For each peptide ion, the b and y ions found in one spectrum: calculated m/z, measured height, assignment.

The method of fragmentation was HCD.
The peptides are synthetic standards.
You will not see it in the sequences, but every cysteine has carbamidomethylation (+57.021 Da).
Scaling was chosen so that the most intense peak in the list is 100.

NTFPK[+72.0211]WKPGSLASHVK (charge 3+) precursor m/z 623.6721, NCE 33
147.113 15 <y1>, 216.098 58 <b2>, 246.181 10 <y2>, 363.166 19 <b3>
383.240 6 <y3>, 448.253 9 <y9^2+>, 460.219 5 <b4>, 470.272 9 <y4>
512.301 6 <y10^2+>, 541.309 9 <y5>, 605.341 3 <y11^2+>, 654.393 3 <y6>
705.399 15 <y12^2+>, 741.425 4 <y7>, 753.925 100 <y13^2+>, 798.447 11 <y8>
827.459 31 <y14^2+>, 861.952 6 <b15^2+>, 877.983 3 <y15^2+>, 895.500 96 <y9>
1023.595 20 <y10>, 1209.674 24 <y11>, 1409.790 2 <y12>

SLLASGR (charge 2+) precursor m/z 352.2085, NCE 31
175.119 5 <y1>, 201.123 39 <b2>, 232.140 2 <y2>, 252.150 4 <y5^2+>
308.692 1 <y6^2+>, 314.207 5 <b3>, 319.172 22 <y3>, 385.245 1 <b4>
390.210 59 <y4>, 472.277 1 <b5>, 503.294 100 <y5>, 616.378 1 <y6>

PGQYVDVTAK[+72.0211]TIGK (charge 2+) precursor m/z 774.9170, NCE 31
147.113 20 <y1>, 155.081 18 <b2>, 204.134 36 <y2>, 283.140 100 <b3>
317.218 15 <y3>, 418.266 24 <y4>, 446.203 45 <b4>, 545.272 19 <b5>
566.288 1 <b10^2+>, 616.812 1 <b11^2+>, 618.382 10 <y5>, 660.299 15 <b6>
689.419 12 <y6>, 701.864 3 <b13^2+>, 759.367 4 <b7>, 790.467 28 <y7>
860.415 1 <b8>, 889.535 22 <y8>, 931.452 3 <b9>, 1004.562 57 <y9>
1103.631 29 <y10>, 1232.616 1 <b11>, 1266.694 17 <y11>, 1394.753 1 <y12>
1402.721 2 <b13>

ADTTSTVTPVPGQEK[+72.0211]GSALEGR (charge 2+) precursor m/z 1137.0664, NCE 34
175.119 9 <y1>, 232.140 10 <y2>, 288.119 5 <b3>, 361.183 6 <y3>
389.167 8 <b4>, 474.267 5 <y4>, 650.828 24 <y12^2+>, 689.358 6 <y7>
777.362 5 <b8>, 799.413 4 <y15^2+>, 889.474 8 <y8>, 1300.649 100 <y12>
1496.770 81 <y14>, 1597.818 54 <y15>, 1696.886 9 <y16>

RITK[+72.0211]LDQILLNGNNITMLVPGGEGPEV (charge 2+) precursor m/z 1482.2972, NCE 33
247.129 1 <y2>, 344.182 10 <y3>, 401.203 10 <y4>, 530.246 2 <y5>
571.356 1 <b4>, 587.267 3 <y6>, 644.289 4 <y7>, 684.440 2 <b5>
741.341 100 <y8>, 799.467 16 <b6>, 833.468 2 <b14^2+>, 840.410 9 <y9>
890.010 3 <b15^2+>, 927.526 2 <b7>, 1040.610 5 <b8>, 1153.694 7 <b9>
1266.778 7 <b10>, 1380.821 4 <b11>, 1665.928 2 <b14>

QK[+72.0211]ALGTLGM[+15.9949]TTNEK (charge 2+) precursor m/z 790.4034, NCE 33
147.113 50 <y1>, 276.155 28 <y2>, 329.182 100 <b2>, 390.198 34 <y3>
400.219 74 <b3>, 491.246 31 <y4>, 592.294 44 <y5>, 796.351 53 <y7>
909.435 28 <y8>, 1010.482 13 <y9>, 1067.504 69 <y10>, 1180.588 19 <y11>
1251.625 30 <y12>, 1304.651 19 <b12>

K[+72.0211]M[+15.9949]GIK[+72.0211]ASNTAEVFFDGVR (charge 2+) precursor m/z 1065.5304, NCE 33
175.119 82 <y1>, 331.209 100 <y3>, 348.159 48 <b2>, 405.180 36 <b3>
518.264 43 <b4>, 593.304 15 <y5>, 718.380 17 <b5>, 740.373 29 <y6>
839.441 30 <y7>, 968.484 29 <y8>, 1039.521 24 <y9>, 1254.611 22 <y11>
1341.643 62 <y12>, 1412.680 87 <y13>, 1612.797 67 <y14>, 1782.902 34 <y16>

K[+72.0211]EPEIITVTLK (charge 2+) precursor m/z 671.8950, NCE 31
147.113 29 <y1>, 260.197 8 <y2>, 281.184 1 <y5^2+>, 330.166 53 <b2>
361.245 8 <y3>, 427.219 2 <b3>, 460.313 6 <y4>, 507.316 40 <y9^2+>
542.300 1 <b9^2+>, 556.261 2 <b4>, 561.361 14 <y5>, 669.345 3 <b5>
674.445 18 <y6>, 782.429 2 <b6>, 787.529 24 <y7>, 916.571 12 <y8>
982.546 1 <b8>, 1013.624 100 <y9>, 1083.593 1 <b9>, 1142.667 3 <y10>